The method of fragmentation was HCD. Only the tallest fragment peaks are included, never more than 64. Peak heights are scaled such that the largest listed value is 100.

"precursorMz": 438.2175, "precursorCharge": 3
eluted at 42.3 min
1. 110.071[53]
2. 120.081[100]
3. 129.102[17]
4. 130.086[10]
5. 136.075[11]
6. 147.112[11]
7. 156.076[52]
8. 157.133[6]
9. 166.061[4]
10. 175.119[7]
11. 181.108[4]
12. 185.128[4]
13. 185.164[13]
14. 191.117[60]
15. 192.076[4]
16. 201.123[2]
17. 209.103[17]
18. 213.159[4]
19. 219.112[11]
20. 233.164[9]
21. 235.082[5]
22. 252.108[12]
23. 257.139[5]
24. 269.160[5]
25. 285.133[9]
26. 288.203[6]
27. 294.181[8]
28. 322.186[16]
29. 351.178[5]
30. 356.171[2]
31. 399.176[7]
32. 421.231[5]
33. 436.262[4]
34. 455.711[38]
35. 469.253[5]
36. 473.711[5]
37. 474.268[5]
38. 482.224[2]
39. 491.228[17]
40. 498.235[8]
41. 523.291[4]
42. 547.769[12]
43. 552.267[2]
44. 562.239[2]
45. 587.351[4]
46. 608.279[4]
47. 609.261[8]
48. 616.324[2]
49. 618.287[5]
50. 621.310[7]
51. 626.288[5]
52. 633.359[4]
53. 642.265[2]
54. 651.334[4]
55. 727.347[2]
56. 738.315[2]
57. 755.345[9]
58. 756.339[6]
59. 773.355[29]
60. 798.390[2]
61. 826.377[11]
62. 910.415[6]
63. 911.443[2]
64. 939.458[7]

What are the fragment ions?
110.071 H immonium | 120.081 F immonium | 156.076 y1 | 157.133 internal-IA-CO | 181.108 internal-AH-CO | 185.128 internal-IA | 191.117 a2 | 209.103 internal-AH | 219.112 b2 | 257.139 internal-HF-CO | 269.160 y2 | 285.133 internal-HF | 322.186 internal-IAH | 356.171 internal-AHF | 455.711 y7^2 | 469.253 internal-FIAH | 482.224 y8-H2O^2 | 491.228 y8^2 | 547.769 y9^2 | 608.279 y5-H2O | 609.261 y5-NH3 | 621.310 y10^2 | 626.288 y5 | 755.345 y6-H2O | 773.355 y6 | 798.390 b7-NH3 | 910.415 y7

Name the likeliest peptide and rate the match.
AFIAHFQDNLH (high, 99%)

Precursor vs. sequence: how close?
theoretical_mz=438.2193; error=-4.1 ppm.

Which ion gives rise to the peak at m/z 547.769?
Ion y9^2 is the peak at m/z 547.769: the last 9 residues (IAHFQDNLH), charge 2+.

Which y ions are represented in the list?
y1, y2, y5, y6, y7, y8, y9 and y10.

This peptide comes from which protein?
Mediator of RNA polymerase II transcription subunit 27 (MED27, Q6P2C8), residues 51 to 61.